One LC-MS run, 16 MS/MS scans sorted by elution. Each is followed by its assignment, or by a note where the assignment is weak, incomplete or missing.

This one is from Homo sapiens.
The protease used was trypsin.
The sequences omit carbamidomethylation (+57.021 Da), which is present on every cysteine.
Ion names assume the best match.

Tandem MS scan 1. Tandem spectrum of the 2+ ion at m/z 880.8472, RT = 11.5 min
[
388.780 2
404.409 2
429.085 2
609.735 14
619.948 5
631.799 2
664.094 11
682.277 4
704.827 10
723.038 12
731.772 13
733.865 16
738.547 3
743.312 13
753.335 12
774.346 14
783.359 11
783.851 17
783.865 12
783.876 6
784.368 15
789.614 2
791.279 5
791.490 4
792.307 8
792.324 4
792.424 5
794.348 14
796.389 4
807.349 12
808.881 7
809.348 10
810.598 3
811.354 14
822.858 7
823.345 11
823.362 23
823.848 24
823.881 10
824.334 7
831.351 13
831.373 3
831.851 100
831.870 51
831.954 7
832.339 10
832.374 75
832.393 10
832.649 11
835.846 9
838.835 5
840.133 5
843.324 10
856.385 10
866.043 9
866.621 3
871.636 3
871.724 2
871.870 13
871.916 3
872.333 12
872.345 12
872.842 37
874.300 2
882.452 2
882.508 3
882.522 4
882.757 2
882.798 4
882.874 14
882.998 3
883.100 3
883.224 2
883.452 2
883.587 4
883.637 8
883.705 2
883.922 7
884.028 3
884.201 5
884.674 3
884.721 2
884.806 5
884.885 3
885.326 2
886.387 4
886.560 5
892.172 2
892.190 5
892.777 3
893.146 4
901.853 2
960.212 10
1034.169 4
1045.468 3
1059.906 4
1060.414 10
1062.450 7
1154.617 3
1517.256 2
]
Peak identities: no assignments
Top candidate: no reliable match
Observed mass: 1759.680 Da

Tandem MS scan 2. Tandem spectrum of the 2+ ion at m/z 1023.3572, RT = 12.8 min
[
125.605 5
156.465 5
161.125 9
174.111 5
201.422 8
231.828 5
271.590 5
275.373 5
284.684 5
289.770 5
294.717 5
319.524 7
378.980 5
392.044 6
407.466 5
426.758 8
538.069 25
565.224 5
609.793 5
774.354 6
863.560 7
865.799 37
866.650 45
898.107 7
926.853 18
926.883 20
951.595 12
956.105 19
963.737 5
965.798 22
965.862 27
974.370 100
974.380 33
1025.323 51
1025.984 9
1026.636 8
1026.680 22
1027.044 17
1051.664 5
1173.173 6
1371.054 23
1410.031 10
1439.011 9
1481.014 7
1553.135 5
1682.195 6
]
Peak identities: no assignments
Top candidate: none found
Observed mass: 2044.700 Da

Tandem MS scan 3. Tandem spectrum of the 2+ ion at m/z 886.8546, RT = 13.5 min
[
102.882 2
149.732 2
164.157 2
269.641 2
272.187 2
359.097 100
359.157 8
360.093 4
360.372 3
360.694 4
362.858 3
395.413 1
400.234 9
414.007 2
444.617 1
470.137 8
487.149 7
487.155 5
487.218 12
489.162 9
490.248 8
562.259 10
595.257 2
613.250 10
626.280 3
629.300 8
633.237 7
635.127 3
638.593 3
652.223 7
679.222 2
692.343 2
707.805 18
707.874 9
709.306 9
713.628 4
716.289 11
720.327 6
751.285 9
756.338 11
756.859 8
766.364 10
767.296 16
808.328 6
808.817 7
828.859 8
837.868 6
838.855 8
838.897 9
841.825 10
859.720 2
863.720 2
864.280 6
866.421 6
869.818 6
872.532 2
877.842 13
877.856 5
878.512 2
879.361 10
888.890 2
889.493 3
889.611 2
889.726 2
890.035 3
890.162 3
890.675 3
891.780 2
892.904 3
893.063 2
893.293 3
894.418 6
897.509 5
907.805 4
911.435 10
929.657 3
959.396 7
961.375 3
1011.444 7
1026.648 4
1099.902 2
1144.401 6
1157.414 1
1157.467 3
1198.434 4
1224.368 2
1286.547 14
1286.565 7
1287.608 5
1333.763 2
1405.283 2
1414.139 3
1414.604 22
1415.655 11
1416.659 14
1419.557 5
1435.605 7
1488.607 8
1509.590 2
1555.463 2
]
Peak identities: no assignments
Top candidate: no peptide assigned
Observed mass: 1771.695 Da

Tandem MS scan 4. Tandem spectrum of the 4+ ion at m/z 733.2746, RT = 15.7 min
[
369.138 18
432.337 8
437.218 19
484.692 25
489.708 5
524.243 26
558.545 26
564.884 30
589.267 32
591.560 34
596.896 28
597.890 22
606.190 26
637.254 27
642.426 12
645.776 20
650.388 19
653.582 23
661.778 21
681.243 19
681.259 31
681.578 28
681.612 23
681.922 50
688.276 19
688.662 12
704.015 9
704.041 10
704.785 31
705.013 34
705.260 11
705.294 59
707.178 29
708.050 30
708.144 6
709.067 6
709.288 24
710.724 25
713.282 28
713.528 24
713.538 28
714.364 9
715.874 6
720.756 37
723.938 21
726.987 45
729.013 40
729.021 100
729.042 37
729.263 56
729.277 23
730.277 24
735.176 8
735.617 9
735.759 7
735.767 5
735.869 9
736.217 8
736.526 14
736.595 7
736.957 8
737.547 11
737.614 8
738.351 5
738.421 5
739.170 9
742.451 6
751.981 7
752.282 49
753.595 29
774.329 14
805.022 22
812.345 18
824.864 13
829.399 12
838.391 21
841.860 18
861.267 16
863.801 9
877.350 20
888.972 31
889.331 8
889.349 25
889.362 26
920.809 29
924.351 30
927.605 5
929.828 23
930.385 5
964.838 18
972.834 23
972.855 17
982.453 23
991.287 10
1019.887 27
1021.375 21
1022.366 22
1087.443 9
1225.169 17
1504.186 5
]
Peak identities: 972.834: y16++, 1021.375: y17++ +P, 681.243: y17+++, 637.254: b5, 752.282: b6 +D, 889.349: b7 +H, 1019.887: b17++, 863.801: y13-NH3++, 920.809: y15-NH3++, 484.692: b8-H2O++, 889.362: b16-H2O++, 729.013: prec-NH3++++, 681.578: y17+++ isotope, 729.263: prec-NH3++++ isotope
Top candidate: DRDYSDHPSGGSYRDSY[+79.9663]ESY[+79.9663]GNSR [20%]; or DRDYSDHPSGGSY[+79.9663]RDSY[+79.9663]ESYGNSR [20%]; or DRDYSDHPSGGSY[+79.9663]RDSYESY[+79.9663]GNSR [10%]; or none of these [50%]
The fragments leave the site open.
Observed mass: 2929.069 Da

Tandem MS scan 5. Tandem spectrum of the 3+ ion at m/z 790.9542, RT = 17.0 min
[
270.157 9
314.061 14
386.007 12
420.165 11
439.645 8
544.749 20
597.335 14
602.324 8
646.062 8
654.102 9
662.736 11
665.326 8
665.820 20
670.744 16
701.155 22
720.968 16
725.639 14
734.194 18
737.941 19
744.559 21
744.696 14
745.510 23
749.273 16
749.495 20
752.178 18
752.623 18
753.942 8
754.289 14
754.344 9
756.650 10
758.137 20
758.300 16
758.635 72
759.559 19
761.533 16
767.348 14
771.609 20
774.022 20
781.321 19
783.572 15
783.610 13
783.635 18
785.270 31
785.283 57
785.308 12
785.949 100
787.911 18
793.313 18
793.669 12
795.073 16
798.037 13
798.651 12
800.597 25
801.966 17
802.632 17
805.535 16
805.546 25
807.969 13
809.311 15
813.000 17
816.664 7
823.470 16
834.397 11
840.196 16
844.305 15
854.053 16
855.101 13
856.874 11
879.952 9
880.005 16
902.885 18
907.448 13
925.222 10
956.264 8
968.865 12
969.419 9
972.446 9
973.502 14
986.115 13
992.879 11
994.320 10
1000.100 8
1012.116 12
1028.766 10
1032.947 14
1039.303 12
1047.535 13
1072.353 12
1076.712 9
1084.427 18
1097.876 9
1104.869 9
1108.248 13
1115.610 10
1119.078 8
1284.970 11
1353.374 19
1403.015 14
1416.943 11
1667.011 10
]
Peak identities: no assignments
Top candidate: unidentified
Observed mass: 2369.841 Da

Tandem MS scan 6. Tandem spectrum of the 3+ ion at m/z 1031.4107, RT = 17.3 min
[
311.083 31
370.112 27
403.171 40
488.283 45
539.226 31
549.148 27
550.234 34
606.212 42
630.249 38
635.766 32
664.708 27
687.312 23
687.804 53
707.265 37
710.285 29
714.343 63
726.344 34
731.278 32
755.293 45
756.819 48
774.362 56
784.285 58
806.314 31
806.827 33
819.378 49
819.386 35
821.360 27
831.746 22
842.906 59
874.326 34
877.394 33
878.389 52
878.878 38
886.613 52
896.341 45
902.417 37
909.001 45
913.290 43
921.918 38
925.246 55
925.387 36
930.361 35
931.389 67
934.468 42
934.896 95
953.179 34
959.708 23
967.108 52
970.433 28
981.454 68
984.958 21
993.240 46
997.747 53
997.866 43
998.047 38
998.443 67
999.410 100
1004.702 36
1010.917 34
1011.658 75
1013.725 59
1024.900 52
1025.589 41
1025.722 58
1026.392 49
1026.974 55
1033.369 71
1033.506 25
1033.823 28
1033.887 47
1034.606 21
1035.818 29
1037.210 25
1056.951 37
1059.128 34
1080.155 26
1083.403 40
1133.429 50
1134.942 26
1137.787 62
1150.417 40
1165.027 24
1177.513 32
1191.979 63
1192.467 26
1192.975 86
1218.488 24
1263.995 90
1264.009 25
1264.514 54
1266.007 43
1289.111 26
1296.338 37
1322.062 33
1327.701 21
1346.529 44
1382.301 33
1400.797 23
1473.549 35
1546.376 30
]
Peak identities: 726.344: y7, 756.819: y17++, 877.394: y20++ +PGS, 1134.942: y24++, 1191.979: y26++ +GG, 1263.995: y28++ +GS, 710.285: b8, 997.866: b21++, 1026.392: b22++ +G, 1083.403: b24++ +GG, 1473.549: b33++, 925.387: y21-H2O++, 606.212: b7-NH3, 806.314: b10-H2O, 1025.722: prec-NH3+++
Top candidate: SGGNSYGSGGASY[+79.9663]NPGSHGGYGGGSGGGSSYQGK [70%]; or SGGNSYGSGGASYNPGSHGGY[+79.9663]GGGSGGGSSYQGK [15%]; or none of these [15%]
The fragments leave the site open.
Protein's organism: Homo sapiens
Observed mass: 3091.210 Da

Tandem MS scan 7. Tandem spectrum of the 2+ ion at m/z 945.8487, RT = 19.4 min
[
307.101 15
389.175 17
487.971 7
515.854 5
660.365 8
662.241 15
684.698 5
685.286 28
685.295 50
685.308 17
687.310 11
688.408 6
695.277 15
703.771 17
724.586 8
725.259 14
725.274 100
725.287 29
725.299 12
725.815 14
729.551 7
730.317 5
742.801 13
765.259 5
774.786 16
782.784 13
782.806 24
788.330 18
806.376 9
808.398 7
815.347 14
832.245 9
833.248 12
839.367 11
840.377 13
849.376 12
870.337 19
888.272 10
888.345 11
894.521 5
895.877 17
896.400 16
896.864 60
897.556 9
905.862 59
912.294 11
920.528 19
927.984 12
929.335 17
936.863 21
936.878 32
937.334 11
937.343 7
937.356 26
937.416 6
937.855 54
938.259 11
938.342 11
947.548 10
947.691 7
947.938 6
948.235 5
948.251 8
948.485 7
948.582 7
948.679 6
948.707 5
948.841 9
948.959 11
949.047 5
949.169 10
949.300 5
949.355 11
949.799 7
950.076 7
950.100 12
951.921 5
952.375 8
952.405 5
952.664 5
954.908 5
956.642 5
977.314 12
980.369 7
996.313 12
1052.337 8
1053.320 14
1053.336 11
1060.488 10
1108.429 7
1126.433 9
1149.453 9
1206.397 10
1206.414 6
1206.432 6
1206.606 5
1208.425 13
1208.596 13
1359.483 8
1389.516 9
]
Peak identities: 832.245: y6, 1052.337: y8 +GY, 1206.397: y10 +PG, 725.274: y12++ +SR, 782.784: y13++ +D, 685.295: b5, 839.367: b7 +PG, 896.400: b8 +G, 1359.483: b11 +YGY[+79.9663], 896.864: prec-H3PO4++, 937.334: prec-NH3++, 1053.336: y8 isotope
Top candidate: YYDSRPGGYGY[+79.9663]GY[+79.9663]GR [70%]; or YYDSRPGGY[+79.9663]GY[+79.9663]GYGR [15%]; or YYDSRPGGY[+79.9663]GYGY[+79.9663]GR [10%]
The fragments leave the site open.
Protein's organism: Homo sapiens
Observed mass: 1889.683 Da

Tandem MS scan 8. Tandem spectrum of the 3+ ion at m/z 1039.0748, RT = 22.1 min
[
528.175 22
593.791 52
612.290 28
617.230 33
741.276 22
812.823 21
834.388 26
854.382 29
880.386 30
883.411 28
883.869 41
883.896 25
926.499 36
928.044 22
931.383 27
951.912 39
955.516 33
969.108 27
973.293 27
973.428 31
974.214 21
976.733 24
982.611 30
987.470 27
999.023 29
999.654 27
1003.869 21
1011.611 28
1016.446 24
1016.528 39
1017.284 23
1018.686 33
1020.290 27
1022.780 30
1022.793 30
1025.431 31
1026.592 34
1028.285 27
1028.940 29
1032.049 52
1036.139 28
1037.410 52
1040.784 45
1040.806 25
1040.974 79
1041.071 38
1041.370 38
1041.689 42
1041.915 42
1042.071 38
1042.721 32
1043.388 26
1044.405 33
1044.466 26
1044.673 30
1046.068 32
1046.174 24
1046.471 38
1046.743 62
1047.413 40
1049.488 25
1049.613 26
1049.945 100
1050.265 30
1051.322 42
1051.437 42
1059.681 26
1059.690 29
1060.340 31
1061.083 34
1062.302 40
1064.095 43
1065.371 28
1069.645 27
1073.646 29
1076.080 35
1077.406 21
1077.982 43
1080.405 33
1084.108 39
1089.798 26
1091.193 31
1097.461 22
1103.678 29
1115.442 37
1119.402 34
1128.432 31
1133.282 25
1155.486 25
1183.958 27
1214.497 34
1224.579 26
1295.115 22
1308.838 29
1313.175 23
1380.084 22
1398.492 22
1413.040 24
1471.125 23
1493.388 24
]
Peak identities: no assignments
Top candidate: unidentified
Observed mass: 3114.203 Da

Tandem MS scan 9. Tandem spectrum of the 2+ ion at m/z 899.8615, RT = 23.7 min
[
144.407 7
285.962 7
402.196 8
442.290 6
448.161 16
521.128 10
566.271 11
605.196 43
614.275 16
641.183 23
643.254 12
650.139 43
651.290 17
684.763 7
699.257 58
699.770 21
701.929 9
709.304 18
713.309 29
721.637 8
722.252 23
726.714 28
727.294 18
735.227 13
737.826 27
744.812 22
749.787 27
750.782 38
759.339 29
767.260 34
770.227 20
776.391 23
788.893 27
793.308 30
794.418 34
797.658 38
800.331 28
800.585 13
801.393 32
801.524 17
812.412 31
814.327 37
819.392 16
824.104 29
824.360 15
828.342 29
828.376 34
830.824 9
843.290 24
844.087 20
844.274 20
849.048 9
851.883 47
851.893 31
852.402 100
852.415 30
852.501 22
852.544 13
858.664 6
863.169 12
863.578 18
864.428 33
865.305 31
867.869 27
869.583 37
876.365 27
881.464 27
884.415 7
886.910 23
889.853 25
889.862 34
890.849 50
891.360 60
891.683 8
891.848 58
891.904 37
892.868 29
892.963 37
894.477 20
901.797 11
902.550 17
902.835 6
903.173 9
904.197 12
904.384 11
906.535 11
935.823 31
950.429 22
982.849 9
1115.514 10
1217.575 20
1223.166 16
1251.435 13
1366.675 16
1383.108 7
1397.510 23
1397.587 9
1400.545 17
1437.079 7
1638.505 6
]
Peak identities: 1397.510: y10, 699.257: y10++, 749.787: y11++ +T, 402.196: b4, 614.275: b6 +PD, 890.849: prec-H2O++
Top candidate: NSVTPDMM[+15.9949]EEMY[+79.9663]KK [20%]; or NSVTPDMMEEM[+15.9949]Y[+79.9663]KK [20%]; or NSVTPDM[+15.9949]MEEMY[+79.9663]KK [15%]; or none of these [45%]
The fragments leave the site open.
Observed mass: 1797.708 Da

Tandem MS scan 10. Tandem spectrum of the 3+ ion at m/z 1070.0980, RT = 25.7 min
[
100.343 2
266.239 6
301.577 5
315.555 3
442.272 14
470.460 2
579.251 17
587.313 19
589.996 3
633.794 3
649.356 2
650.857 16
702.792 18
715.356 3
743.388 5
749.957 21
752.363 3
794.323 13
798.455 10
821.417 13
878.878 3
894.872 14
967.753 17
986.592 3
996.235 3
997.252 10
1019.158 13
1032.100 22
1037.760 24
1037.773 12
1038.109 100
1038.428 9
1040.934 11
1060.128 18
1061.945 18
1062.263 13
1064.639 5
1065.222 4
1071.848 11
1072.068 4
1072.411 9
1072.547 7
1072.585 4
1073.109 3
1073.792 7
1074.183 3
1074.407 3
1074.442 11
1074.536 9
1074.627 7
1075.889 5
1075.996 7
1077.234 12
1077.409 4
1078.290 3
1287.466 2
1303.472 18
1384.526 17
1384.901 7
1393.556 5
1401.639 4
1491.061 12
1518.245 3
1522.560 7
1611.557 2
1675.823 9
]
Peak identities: 579.251: y10++, 794.323: y14++, 1491.061: y25++, 442.272: b4, 1384.526: y12-NH3, 1072.411: y19-H3PO4++, 587.313: b5-H2O, 1303.472: b21-NH3++, 1522.560: b26-H2O++
Top candidate: KVVDYSQFQES[+79.9663]DDADEDY[+79.9663]GRDSGPPTK [25%]; or KVVDY[+79.9663]SQFQESDDADEDY[+79.9663]GRDSGPPTK [20%]; or none of these [55%]
The fragments leave the site open.
Observed mass: 3207.272 Da

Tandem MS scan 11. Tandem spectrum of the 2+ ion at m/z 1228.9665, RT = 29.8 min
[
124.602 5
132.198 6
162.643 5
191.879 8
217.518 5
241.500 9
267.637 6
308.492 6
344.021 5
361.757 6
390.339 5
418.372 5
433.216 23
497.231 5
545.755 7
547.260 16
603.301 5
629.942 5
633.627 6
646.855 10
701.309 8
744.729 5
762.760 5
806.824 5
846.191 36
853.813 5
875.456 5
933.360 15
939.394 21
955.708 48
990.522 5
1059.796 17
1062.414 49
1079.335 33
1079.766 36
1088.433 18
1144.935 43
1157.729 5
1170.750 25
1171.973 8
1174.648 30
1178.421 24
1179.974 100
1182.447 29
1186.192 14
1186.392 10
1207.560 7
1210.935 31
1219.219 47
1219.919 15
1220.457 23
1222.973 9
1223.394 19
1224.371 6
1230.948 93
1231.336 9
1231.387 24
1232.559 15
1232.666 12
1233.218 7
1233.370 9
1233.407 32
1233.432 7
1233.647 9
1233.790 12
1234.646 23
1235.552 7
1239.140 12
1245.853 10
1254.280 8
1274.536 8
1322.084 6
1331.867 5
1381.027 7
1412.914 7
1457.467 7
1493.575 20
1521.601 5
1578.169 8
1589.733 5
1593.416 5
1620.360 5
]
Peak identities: 433.216: y5, 547.260: y7 +GG, 1062.414: y20++, 939.394: b8, 1179.974: prec-H3PO4++, 1220.457: prec-NH3++
Top candidate: SMDSYLNQSYGMDNHS[+79.9663]GGGGGSR [35%]; or SMDSYLNQSY[+79.9663]GMDNHSGGGGGSR [15%]; or none of these [50%]
The fragments leave the site open.
Observed mass: 2455.918 Da

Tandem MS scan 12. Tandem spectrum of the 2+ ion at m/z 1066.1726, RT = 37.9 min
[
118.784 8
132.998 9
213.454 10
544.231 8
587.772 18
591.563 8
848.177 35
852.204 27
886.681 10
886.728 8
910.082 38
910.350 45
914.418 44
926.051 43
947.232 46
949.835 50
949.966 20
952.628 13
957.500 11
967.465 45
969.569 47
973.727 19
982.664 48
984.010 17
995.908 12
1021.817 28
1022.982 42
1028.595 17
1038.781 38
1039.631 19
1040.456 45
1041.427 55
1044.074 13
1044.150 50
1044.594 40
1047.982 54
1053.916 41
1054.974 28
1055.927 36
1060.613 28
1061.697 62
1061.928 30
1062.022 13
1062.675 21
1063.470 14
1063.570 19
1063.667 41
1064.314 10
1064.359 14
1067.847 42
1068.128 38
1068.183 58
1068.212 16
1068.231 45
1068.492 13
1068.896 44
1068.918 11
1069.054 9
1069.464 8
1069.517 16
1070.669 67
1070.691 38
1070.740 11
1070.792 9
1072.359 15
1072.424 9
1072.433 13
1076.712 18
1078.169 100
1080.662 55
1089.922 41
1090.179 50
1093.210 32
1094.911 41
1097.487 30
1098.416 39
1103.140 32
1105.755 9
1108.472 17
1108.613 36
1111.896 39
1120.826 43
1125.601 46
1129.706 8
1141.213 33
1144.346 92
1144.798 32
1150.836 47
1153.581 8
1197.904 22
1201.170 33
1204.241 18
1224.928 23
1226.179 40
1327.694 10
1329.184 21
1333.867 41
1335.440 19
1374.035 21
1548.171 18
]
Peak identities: no assignments
Top candidate: not identified
Observed mass: 2130.331 Da

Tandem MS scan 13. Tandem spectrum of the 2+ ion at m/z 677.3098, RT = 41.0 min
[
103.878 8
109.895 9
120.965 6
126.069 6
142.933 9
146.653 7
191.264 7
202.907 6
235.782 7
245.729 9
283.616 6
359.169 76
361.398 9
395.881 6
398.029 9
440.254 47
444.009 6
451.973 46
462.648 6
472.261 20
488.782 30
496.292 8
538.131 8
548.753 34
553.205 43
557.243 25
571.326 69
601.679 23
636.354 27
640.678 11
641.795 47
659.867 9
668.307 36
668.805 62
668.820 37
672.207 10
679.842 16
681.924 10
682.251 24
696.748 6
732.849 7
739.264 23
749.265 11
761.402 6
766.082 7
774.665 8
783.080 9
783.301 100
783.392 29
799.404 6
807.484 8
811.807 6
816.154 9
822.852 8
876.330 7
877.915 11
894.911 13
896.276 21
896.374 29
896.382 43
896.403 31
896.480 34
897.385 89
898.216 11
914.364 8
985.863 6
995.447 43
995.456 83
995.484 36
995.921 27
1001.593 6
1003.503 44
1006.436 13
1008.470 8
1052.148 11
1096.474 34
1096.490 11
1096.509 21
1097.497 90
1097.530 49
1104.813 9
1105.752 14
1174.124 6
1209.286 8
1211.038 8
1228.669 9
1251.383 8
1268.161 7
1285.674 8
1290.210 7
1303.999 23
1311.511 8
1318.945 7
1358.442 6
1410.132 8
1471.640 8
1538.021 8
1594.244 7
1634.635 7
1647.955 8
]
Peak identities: 553.205: y3 +YY[+79.9663]K, 682.251: y4 +E, 783.301: y5 +T, 896.382: y6 +L, 995.447: y7 +V, 1096.490: y8 +T, 548.753: y8++, 641.795: y9++ +W, 359.169: b3 +AWT, 571.326: b5 +VL, 783.392: b7-H2O, 668.307: prec-H2O++, 668.805: prec-NH3++
Top candidate: AWTVLTEYY[+79.9663]K [75%]; or AWTVLTEY[+79.9663]YK [20%]
The fragments leave the site open.
Protein's organism: Homo sapiens
Observed mass: 1352.605 Da

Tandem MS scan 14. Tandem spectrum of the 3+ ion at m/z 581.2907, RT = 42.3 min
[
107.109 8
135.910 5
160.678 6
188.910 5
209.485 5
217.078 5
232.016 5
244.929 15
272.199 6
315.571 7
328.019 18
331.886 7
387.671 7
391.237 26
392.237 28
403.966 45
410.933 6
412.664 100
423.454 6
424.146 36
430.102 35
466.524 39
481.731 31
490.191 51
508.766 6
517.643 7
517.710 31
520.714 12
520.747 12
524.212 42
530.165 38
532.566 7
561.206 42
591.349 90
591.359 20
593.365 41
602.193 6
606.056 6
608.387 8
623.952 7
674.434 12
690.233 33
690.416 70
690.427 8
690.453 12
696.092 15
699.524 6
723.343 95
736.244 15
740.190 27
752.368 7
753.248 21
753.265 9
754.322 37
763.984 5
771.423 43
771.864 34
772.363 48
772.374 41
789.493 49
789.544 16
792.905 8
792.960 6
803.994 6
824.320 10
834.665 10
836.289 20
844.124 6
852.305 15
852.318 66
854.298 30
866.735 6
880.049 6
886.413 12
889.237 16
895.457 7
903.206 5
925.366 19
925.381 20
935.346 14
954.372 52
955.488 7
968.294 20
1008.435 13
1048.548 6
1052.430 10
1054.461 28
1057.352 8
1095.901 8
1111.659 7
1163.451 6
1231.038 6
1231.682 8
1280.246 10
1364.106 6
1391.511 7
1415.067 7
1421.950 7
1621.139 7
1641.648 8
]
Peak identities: 391.237: y3 +FPK, 591.349: y5 +TV, 690.416: y6 +V, 789.493: y7 +V, 824.320: b7, 1052.430: b9 +EV, 935.346: b8-H2O
Top candidate: VTPPEGY[+79.9663]EVVTVFPK [90%]
Intensity explained: 13%
Backbone bonds with an ion: 5 of 14
Protein's organism: Homo sapiens
Observed mass: 1740.850 Da

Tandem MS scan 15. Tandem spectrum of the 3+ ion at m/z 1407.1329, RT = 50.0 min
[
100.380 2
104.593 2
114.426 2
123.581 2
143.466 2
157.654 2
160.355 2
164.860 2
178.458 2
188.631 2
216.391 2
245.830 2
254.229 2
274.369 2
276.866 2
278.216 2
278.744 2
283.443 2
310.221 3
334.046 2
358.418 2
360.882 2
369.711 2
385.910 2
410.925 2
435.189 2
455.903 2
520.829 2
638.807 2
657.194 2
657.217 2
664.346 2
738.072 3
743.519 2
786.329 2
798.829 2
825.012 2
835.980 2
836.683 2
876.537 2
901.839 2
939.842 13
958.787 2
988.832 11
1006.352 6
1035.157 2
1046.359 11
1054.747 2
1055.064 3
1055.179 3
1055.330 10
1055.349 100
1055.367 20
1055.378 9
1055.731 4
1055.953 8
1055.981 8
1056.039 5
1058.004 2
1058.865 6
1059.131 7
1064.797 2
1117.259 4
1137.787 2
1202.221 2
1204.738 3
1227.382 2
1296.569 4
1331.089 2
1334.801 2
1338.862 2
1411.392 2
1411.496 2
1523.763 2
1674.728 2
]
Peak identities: no assignments
Top candidate: no reliable match
Observed mass: 4218.377 Da

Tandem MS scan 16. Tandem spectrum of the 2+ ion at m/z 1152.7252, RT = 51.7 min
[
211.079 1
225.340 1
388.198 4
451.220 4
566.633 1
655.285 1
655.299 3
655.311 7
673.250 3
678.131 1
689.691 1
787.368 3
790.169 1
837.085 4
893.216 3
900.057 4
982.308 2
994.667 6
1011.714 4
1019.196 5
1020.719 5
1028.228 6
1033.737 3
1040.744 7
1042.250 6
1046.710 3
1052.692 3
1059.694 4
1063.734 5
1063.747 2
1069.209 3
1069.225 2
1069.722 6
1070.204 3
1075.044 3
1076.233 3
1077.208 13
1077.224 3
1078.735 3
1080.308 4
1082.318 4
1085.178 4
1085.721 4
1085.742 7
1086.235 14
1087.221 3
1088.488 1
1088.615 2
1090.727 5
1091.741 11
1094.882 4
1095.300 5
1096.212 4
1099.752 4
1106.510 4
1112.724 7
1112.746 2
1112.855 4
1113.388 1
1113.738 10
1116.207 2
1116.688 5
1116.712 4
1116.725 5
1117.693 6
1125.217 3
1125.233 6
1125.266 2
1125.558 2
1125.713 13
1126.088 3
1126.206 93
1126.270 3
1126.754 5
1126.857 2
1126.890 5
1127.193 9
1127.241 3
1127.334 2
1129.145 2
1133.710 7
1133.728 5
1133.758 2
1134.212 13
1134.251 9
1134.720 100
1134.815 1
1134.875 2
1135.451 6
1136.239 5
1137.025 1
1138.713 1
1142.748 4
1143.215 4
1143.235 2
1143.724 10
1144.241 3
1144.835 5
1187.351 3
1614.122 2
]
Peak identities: no assignments
Top candidate: no confident match
Observed mass: 2303.436 Da